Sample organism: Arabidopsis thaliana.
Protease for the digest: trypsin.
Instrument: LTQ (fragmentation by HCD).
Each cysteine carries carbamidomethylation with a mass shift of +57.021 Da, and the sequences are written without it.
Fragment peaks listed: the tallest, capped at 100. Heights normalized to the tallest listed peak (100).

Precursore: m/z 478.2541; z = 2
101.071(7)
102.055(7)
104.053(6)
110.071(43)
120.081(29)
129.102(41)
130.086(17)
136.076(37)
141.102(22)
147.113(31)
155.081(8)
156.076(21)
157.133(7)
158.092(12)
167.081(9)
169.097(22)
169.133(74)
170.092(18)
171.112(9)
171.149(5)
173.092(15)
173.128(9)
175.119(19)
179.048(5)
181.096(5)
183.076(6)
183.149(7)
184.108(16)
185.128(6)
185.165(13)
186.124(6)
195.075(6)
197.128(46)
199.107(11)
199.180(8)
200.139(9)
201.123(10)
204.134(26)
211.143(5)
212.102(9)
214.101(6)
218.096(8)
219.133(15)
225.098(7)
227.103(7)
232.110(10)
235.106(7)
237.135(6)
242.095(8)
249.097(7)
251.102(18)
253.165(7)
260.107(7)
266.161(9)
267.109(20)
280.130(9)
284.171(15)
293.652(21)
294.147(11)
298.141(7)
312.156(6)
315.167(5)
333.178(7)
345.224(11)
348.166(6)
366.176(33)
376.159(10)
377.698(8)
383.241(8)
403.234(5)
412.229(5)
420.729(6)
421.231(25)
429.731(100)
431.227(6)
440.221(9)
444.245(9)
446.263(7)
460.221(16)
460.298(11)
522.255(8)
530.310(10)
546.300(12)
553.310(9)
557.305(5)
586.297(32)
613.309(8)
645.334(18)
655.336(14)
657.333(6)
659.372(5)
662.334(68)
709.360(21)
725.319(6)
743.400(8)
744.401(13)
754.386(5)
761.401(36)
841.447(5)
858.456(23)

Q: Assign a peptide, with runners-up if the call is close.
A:
#1 NPVDFVHK, probability 99%

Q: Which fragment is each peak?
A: 147.11 = y1; 284.17 = y2; 383.24 = y3; 530.31 = y4; 645.33 = y5; 744.40 = y6; 841.45 = y7; 421.23 = y7^2; 212.10 = b2; 129.10 = y1-18; 130.09 = y1-17; 266.16 = y2-18; 412.23 = y7-18^2; 195.08 = b2-17; 294.15 = b3-17; 184.11 = a2; 110.07 = imm. H; 120.08 = imm. F

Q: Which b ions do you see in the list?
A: b2.